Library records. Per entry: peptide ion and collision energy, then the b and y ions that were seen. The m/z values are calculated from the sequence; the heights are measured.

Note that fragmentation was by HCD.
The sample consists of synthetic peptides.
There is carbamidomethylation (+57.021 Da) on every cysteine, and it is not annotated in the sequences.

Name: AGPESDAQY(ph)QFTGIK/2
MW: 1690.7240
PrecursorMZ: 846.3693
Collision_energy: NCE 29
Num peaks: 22
147.113 13 y1+
226.119 9 b3+
260.197 2 y2+
317.218 18 y3+
355.161 15 b4+
418.266 17 y4+
442.193 6 b5+
557.220 12 b6+
565.334 16 y5+
628.257 6 b7+
693.393 10 y6+
756.316 5 b8+
782.340 100 y13++
810.851 19 y14++
936.423 29 y7+
999.346 4 b9+
1064.481 21 y8+
1135.518 52 y9+
1250.545 36 y10+
1274.473 2 b11+
1337.577 51 y11+
1466.620 9 y12+

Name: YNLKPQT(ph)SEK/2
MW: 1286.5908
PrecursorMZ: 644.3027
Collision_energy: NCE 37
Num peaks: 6
147.113 20 y1+
276.155 11 y2+
278.114 100 b2+
363.187 11 y3+
391.198 12 b3+
769.313 21 y6+

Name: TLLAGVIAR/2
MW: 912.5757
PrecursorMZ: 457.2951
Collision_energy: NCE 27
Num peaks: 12
175.119 3 y1+
215.139 64 b2+
246.156 2 y2+
328.223 16 b3+
350.229 4 y7++
359.240 7 y3+
399.260 2 b4+
458.309 4 y4+
515.330 50 y5+
586.367 72 y6+
699.451 100 y7+
812.535 1 y8+

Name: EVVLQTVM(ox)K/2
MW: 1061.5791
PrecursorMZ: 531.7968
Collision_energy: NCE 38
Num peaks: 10
147.113 18 y1+
229.118 85 b2+
294.148 100 y2+
328.187 12 b3+
393.217 30 y3+
441.271 1 b4+
494.264 48 y4+
622.323 30 y5+
735.407 39 y6+
834.475 16 y7+

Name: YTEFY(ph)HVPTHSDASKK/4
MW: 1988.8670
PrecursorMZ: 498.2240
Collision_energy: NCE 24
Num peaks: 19
147.113 11 y1+
265.118 18 b2+
318.172 5 y6++
386.701 2 y7++
433.277 4 y4+
437.225 1 y8++
452.520 2 b10+++
461.163 4 b6++
483.889 2 y12+++
485.751 32 y9++
510.697 5 b7++
532.912 21 y13+++
535.285 7 y10++
575.926 86 y14+++
609.608 100 y15+++
615.261 2 b15+++
635.336 9 y6+
798.864 8 y13++
921.318 2 b6+

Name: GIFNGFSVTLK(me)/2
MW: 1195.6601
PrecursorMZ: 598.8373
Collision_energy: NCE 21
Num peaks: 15
161.128 2 y1+
171.113 23 b2+
274.213 2 y2+
318.181 19 b3+
375.260 7 y3+
432.224 9 b4+
474.329 6 y4+
489.246 5 b5+
513.785 100 y9++
561.361 27 y5+
570.327 2 y10++
708.429 16 y6+
765.451 45 y7+
879.493 47 y8+
1026.562 40 y9+

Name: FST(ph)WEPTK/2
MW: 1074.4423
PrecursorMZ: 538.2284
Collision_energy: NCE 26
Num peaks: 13
147.113 22 y1+
235.108 51 b2+
248.160 10 y2+
330.671 8 y5++
345.213 100 y3+
416.122 19 b3+
464.694 7 y7++
474.256 35 y4+
602.201 4 b4+
660.335 79 y5+
731.244 16 b5+
841.349 28 y6+
928.381 57 y7+

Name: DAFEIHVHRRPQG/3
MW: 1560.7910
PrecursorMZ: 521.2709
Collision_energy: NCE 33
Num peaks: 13
187.071 23 b2+
301.151 3 y3+
334.140 6 b3+
375.710 5 y6++
425.244 10 y7++
457.252 2 y4+
463.182 3 b4+
493.773 34 y8++
550.315 64 y9++
614.837 93 y10++
679.857 9 b11++
688.371 100 y11++
723.889 4 y12++

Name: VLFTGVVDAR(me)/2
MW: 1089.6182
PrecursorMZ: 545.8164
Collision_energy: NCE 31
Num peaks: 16
189.135 5 y1+
213.160 68 b2+
260.172 63 y2+
360.228 7 b3+
366.206 2 y7++
375.199 10 y3+
439.740 3 y8++
461.276 3 b4+
474.267 26 y4+
518.297 3 b5+
573.336 14 y5+
617.366 1 b6+
630.357 82 y6+
731.405 80 y7+
878.473 100 y8+
991.557 6 y9+

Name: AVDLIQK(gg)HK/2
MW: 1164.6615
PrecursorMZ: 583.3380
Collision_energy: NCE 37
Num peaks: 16
147.113 13 y1+
171.113 41 b2+
284.172 37 y2+
286.140 100 b3+
327.688 3 y4++
384.230 8 y5++
399.224 12 b4+
440.772 7 y6++
498.285 9 y7++
512.308 3 b5+
526.310 38 y3+
547.819 5 y8++
654.368 39 y4+
767.452 45 y5+
880.536 19 y6+
995.563 53 y7+